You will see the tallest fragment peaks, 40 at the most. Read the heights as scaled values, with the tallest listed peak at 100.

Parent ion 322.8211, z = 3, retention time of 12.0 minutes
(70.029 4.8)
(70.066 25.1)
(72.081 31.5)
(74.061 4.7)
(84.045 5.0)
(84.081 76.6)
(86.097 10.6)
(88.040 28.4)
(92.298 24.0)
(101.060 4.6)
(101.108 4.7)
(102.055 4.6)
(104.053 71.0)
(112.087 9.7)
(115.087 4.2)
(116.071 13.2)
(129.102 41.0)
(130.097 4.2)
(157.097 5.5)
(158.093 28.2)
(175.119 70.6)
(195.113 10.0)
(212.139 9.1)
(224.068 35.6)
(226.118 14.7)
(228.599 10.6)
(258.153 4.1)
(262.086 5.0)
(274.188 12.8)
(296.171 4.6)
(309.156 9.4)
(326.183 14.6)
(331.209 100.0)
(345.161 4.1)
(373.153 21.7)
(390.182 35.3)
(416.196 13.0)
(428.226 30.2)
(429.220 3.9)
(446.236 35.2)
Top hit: KM[Oxidation]NMDGVR
Estimated probability: 0.75
Could also be: KMNM[Oxidation]DGVR - 0.25
Identified fragments for the leading candidate: 331.21 is y3, 84.08 is K-NH3 immonium, 104.05 is M immonium, 175.12 is y1, 129.10 is int. GV-CO, 390.18 is b3, 446.24 is y4, 72.08 is V immonium, 428.23 is y4-H2O, 88.04 is D immonium, 158.09 is y1-NH3, 373.15 is b3-NH3, 326.18 is b3-CH4SO, 274.19 is y2, 112.09 is R-NH3 immonium, 212.14 is b2-CH4SO, 157.10 is int. GV, 262.09 is int. M[Oxidation]N, 101.11 is a1

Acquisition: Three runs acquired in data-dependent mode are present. Cleavage enzyme: trypsin. Fragmented by HCD.